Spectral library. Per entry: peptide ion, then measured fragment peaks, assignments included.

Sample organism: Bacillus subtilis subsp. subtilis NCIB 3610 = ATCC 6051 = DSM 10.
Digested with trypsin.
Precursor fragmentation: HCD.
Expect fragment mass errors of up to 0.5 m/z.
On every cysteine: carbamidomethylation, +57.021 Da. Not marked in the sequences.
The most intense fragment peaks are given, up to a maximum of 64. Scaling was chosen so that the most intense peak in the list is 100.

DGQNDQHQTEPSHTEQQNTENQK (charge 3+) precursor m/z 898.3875
(226.09 8.3), (240.17 10.8), (243.10 10.6), (257.24 10.6), (258.45 33.5), (266.07 10.0), (275.16 12.8) y2, (301.10 15.3) b3,
(310.12 8.4) y5²⁺, (354.98 17.1), (372.10 11.3), (389.39 48.8) y3, (496.04 13.8), (512.35 8.8), (518.22 9.7) y4, (530.18 16.6) b5,
(606.93 10.1), (619.22 10.5) y5, (623.05 8.6), (670.18 12.3), (678.98 16.6) y11²⁺, (680.17 12.8), (729.37 12.3), (733.21 11.8) y6,
(762.04 11.4), (770.65 19.5), (771.47 33.9), (788.58 12.0) b14²⁺, (795.30 21.4) b7, (796.17 9.8) b7 M+1, (826.73 19.8), (835.67 11.7),
(844.04 20.3), (853.24 20.5), (854.17 15.5), (860.14 28.0), (861.18 14.8), (877.56 12.8), (880.36 22.2), (881.18 15.4),
(886.62 12.6), (887.57 22.9), (893.03 100.0), (916.86 13.1) b16²⁺, (923.27 17.6) b8, (941.14 10.5), (941.98 13.1), (950.33 10.1),
(972.51 17.7), (981.33 9.4), (989.33 11.4) y8, (1018.89 37.3) y17²⁺, (1024.36 11.5) b9, (1029.90 8.3), (1038.12 10.3) b18²⁺, (1080.58 9.0),
(1118.44 11.9) y9, (1119.48 11.8), (1131.18 10.5), (1136.26 16.2), (1144.74 19.4), (1153.34 43.0) b20²⁺ or b10, (1154.46 22.2), (1197.41 8.6)
Assignment confidence: almost certain